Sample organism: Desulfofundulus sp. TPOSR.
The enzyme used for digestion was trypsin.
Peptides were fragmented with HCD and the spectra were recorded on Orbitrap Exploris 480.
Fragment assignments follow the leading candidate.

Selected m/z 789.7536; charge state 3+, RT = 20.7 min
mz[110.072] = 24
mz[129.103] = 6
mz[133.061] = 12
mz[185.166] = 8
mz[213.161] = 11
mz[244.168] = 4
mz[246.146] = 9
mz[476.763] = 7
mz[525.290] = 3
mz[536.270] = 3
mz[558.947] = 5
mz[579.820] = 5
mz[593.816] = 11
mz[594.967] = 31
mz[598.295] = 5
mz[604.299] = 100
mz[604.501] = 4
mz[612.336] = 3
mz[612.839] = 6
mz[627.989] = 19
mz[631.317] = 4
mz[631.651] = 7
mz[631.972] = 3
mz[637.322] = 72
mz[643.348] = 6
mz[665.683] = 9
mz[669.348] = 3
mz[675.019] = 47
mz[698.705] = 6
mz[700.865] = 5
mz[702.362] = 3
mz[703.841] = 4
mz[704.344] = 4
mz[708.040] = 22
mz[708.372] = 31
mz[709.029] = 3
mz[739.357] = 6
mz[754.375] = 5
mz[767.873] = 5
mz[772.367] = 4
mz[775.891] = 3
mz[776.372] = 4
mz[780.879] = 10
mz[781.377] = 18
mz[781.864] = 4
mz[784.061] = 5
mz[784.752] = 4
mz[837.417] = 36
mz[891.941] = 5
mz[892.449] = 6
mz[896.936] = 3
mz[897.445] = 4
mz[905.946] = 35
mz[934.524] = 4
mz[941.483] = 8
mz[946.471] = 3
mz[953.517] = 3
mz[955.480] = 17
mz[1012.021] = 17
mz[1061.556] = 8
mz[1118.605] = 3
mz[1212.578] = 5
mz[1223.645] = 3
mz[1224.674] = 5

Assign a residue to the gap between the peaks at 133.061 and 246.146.
The match is leucine or isoleucine (L/I): gap 113.085, residue mass 113.084.

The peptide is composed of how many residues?
21 amino acid residues.

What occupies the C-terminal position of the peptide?
The residue is asparagine (N).

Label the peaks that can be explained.
133.061 y1 +N, 246.146 y2 +I, 708.372 y13^2+, 476.763 b8^2+, 525.290 b9^2+ +P, 593.816 b10^2+ +H, 643.348 b11^2+ +V, 700.865 b12^2+ +D, 837.417 b15^2+ +TGD, 905.946 b16^2+ +H, 955.480 b17^2+ +V, 1012.021 b18^2+ +I, 1061.556 b19^2+ +V, 896.936 b16-H2O^2+, 946.471 b17-H2O^2+, 110.072 immonium H, 897.445 b16-H2O^2+ iso1

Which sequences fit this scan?
1. GKHRPQFTPHVDTGDHVIVIN [almost certain, 99%]

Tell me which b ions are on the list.
b8, b9, b10, b11, b12, b15, b16, b17, b18 and b19.

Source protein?
Large ribosomal subunit protein uL13 (rplM, A0A6N7IMW5, Desulfofundulus thermobenzoicus), residues 39 to 59 (shared; other genes: 1).

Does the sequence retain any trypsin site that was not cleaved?
Missed after K2; count 1.